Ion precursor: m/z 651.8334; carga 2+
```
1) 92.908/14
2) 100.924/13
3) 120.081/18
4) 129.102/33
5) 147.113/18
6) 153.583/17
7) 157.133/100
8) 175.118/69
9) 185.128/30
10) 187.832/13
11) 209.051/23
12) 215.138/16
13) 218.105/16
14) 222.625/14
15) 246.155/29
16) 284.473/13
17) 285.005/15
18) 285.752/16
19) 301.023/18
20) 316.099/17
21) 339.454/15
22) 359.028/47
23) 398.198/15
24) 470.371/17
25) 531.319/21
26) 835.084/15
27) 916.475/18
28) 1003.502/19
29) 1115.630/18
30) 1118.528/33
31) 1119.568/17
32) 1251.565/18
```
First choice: AIDSGAAADKLDR [90%]
Modifications: none | Molecular formula: C53H91N17O21 | Precursor error: -4.1 ppm | Matched intensity: 38% | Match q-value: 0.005
What each peak is: y1 at 175.118; y4 at 531.319; y9 at 916.475; y10 at 1003.502; y11 at 1118.528; b2 at 185.128; a2 at 157.133

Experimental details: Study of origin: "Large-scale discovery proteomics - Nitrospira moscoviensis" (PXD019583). Sample source (organism): Nitrospira moscoviensis. Sample details: run type: fraction series; strain: M-1; genome: NZ_CP011801.1; material: cells; medium: NOB mineral salts medium with nitrite; setting: membrane bioreactor, steady state; extract: soluble protein fraction, high pH reversed-phase fractionated; fraction: high pH fraction 1. The proteins were cleaved with trypsin. Analysis was carried out on Q Exactive.